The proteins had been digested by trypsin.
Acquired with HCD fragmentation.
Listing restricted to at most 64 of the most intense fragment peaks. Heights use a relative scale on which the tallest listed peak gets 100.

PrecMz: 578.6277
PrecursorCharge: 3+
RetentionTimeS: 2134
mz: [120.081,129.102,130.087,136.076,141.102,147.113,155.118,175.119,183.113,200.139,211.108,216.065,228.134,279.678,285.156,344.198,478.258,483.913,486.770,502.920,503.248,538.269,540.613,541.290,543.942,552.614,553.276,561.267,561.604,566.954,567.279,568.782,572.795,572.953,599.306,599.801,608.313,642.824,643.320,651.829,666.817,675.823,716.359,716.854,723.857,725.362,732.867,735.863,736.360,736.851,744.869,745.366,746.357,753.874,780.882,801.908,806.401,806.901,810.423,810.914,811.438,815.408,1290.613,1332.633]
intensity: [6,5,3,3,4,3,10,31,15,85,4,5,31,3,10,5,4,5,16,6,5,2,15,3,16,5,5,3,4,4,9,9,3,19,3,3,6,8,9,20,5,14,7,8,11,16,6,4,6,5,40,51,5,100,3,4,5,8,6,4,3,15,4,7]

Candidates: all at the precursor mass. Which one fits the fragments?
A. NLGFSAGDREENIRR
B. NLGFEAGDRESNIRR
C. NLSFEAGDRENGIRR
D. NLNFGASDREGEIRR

Answer: A (NLGFSAGDREENIRR).

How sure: 99%
Annotated peaks:
imm. F: 120.08
y1: 175.12
a2: 200.14
b2-NH3: 211.11
b2: 228.13
y4^2: 279.68
b3: 285.16
y5^2: 344.20
y7-NH3^2: 478.26
y12^3: 483.91
y7^2: 486.77
y13^3: 502.92
y14^3: 540.61
y9^2: 572.80
precursor-NH3^3: 572.95
y10-H2O^2: 599.31
y10-NH3^2: 599.80
y10^2: 608.31
y11-H2O^2: 642.82
y11-NH3^2: 643.32
y11^2: 651.83
y12-H2O^2: 716.36
y12-NH3^2: 716.85
y12^2: 725.36
y13-H2O^2: 744.87
y13-NH3^2: 745.37
y13^2: 753.87
y14-NH3^2: 801.91
y14^2: 810.42